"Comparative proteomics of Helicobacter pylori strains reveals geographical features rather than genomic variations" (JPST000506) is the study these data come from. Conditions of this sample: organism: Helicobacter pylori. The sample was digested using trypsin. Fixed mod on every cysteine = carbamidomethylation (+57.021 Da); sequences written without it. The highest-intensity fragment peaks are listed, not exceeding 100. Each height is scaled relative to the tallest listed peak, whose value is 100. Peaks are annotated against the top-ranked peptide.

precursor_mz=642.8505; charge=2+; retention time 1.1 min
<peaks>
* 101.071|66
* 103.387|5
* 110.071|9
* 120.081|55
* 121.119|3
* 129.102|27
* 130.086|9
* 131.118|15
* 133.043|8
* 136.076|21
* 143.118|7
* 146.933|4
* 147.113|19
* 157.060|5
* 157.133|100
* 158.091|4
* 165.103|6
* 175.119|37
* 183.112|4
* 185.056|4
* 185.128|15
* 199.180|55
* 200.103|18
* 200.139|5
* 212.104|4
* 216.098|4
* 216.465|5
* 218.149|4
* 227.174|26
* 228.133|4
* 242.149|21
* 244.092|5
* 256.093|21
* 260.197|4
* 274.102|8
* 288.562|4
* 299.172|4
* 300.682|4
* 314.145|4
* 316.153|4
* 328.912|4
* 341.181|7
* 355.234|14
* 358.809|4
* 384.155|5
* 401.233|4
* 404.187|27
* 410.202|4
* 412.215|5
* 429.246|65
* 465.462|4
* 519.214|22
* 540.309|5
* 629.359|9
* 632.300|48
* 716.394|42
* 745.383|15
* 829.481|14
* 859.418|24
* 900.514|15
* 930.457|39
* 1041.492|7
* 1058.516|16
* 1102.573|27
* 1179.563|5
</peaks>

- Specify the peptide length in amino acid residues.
  The peptide is 11 residues long.

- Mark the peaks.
  175.119 = y1 | 404.187 = y3 | 519.214 = y4 | 632.300 = y5 | 745.383 = y6 | 859.418 = y7 | 930.457 = y8 | 1058.516 = y9 | 227.174 = b2 | 355.234 = b3 | 540.309 = b5 | 158.091 = y1-NH3 | 1041.492 = y9-NH3 | 199.180 = a2 | 299.172 = internal ANI | 314.145 = internal QAN | 101.071 = imm Q

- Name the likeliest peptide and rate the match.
  ILQANIIDNDR
Assignment confidence: 99%

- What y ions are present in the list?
  y1, y3, y4, y5, y6, y7, y8 and y9.

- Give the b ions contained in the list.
  b2, b3 and b5.

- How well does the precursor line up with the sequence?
  Calculated m/z 642.8490 implies an error of +2.4 ppm.

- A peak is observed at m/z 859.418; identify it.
  The m/z 859.418 peak is y7, meaning the last 7 residues (NIIDNDR), charge 1+.